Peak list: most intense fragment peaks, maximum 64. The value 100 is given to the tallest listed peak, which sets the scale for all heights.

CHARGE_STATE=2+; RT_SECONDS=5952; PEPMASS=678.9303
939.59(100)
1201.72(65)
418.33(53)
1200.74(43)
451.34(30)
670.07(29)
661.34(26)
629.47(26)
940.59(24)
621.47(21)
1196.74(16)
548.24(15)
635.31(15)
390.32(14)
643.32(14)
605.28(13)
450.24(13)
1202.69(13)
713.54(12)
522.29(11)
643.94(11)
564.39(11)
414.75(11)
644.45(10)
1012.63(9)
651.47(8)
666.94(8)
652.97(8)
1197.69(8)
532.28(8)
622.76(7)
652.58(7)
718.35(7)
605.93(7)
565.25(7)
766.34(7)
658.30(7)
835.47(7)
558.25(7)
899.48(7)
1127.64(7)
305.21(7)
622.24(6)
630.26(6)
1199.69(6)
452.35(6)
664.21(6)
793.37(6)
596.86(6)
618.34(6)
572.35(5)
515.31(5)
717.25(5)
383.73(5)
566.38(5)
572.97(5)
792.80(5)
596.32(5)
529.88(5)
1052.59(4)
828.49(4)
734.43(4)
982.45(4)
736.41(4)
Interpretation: [+304.2071]-LPELAAILGR
Certainty: 99%
Could also be: none in contention
Calculated mass: 1355.8461 Da; Source protein: DegT/DnrJ/EryC1/StrS aminotransferase (KY5_0020c, A0A291Q0K6); Location: 232-241; Species: Streptomyces formicae; Precursor neutral mass: 1355.846 Da; Residues whose order the peaks leave open: L4-A5, L8-R10
Fragment matches:
a1	390.32
b1	418.33
b2	515.31
b3	644.45
prec-H2O++	670.07
y7	713.54
b5	828.49
b6	899.48
y9	939.59
y9 isotope	940.59
b7	1012.63

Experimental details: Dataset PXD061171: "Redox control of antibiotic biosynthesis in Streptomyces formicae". Material from Streptomyces formicae was analysed. Conditions of this sample: material: whole-cell biomass; medium: SFM agar; time: 5 days growth. Protease: trypsin. Fragmentation by CID; spectra measured on Orbitrap Eclipse. The fragment scans are low resolution (about ±0.5 m/z).